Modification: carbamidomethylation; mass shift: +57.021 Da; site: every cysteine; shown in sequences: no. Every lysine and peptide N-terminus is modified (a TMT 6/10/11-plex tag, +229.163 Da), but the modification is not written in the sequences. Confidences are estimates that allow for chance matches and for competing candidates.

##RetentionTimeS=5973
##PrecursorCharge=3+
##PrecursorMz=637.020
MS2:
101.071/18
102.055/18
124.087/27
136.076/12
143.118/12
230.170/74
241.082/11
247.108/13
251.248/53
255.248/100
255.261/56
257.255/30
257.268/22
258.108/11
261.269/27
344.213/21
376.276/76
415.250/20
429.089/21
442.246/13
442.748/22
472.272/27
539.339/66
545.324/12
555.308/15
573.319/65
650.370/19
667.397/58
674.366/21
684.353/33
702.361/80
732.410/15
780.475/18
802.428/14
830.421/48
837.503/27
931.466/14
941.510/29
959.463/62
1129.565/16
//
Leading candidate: NAGTEQELGIQYK (high, 99%)
Intensity explained: 65%
Backbone bonds with an ion: 12 of 12
Source protein: Catenin alpha-1 (A0A3Q2E4V1)
Taxon: Cyprinodon variegatus
Precursor neutral mass: 1908.038 Da
Order not shown by the fragments: none
What each peak is: 702.361 (b5) | 376.276 (y1) | 230.170 (cleaved tag) | 539.339 (y2) | 573.319 (b4) | 959.463 (b7) | 667.397 (y3) | 830.421 (b6) | 684.353 (b5-18) | 837.503 (y5) | 472.272 (b3) | 344.213 (b1) | 674.366 (a5) | 415.250 (b2) | 650.370 (y3-17) | 102.055 (immonium E) | 101.071 (immonium Q) | 780.475 (y4) | 1129.565 (b9) | 555.308 (b4-18) | 802.428 (a6) | 931.466 (a7) | 545.324 (a4) | 136.076 (immonium Y) | 258.108 (int(EQ))

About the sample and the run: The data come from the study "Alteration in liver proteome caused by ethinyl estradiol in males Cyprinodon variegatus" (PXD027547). Sample species: Cyprinodon variegatus. Cleaved with trypsin. The spectra were recorded on LTQ Orbitrap Elite.